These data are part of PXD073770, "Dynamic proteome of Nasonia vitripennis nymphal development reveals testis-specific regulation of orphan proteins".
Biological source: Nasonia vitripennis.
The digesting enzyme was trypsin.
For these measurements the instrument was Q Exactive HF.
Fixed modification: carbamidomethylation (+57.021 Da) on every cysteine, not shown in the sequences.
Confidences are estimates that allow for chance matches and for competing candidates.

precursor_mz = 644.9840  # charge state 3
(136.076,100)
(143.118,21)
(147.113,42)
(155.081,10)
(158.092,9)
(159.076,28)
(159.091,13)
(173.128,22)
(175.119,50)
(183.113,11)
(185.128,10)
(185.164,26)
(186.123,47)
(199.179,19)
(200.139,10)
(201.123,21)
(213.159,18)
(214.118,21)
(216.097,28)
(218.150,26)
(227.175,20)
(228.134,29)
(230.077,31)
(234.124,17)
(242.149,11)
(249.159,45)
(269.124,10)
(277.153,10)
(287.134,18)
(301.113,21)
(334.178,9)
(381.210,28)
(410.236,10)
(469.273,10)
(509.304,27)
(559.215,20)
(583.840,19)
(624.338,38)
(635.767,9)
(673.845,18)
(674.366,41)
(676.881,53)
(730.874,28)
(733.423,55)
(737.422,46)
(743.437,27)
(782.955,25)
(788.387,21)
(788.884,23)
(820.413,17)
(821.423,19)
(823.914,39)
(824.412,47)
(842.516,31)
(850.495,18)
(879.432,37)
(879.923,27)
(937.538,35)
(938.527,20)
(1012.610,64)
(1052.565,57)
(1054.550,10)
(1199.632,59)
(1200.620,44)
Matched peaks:
- y1, 147.11
- y2, 218.15
- y3, 381.21
- y4, 509.30
- y5, 624.34
- y6, 737.42
- y7, 850.50
- y8, 937.54
- y8^2, 469.27
- y9, 1052.57
- y10, 1199.63
- y11^2, 673.85
- y12^2, 730.87
- y13^2, 788.39
- y14^2, 823.91
- b2, 159.08
- b3, 287.13
- y2-H2O, 200.14
- y2-NH3, 201.12
- y15-NH3^2, 879.43
- b3-H2O, 269.12
- int ADN, 301.11
- imm Y, 136.08
- y13^2 M+1, 788.88
- y14^2 M+1, 824.41
Putative peptide: ASQADNFFDSLIDKYAK [99%]
Modified residues: none
Chemical formula: C87H129N21O29
Calculated mass: 1931.9265 Da
Explained intensity: 45%
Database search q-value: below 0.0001
Protein: J domain-containing protein (100120832, A0A7M7G3W1)
Protein's organism: Nasonia vitripennis
Residues the ladder does not order: A1-S2